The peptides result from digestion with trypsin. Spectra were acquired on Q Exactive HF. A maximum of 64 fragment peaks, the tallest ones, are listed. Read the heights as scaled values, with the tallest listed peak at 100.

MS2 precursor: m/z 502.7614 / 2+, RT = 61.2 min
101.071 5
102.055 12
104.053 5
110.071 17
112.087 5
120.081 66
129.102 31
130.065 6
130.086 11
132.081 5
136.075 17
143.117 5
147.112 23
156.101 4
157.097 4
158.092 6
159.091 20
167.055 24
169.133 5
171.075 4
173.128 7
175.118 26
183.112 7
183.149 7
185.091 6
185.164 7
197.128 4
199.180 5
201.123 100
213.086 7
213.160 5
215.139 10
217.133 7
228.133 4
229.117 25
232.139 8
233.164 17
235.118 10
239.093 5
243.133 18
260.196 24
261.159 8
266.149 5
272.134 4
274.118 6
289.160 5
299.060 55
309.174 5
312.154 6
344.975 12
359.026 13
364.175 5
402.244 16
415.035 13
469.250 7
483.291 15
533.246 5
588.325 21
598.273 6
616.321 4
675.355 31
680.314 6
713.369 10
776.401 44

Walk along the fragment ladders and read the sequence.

The precursor sits at m/z 502.7614 with charge 2+, so the neutral mass is 1003.508 Da.

y series, C-terminal residue first, counted from water plus a proton (19.018):
y1 175.118: +156.100 = R
y2 289.160: +114.042 = N
y3 402.244: +113.084 = L/I
y4 588.325: +186.081 = W
y5 675.355: +87.030 = S
y6 776.401: +101.046 = T
Gap from the last y ion to MH+: 228.11 = a mass that would fit D + L/I, or E + V

The steps fix {228.11}TSWLNR, where a mass stands for residues that they leave open. Each L may be isoleucine.

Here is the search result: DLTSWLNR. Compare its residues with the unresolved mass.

DL weighs 228.111, for the gap of 228.11.
Calculated mass 1003.509 Da; observed 1003.508 Da.

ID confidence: 99%
Identified fragments: {"a2": 201.123, "y6": 776.401, "y5": 675.355, "y1": 175.118, "b2": 229.117, "y4": 588.325, "imm W": 159.091, "y3": 402.244, "b3-H2O": 312.154, "y1-NH3": 158.092, "y2": 289.160, "imm R-NH3": 112.087, "y2-NH3": 272.134}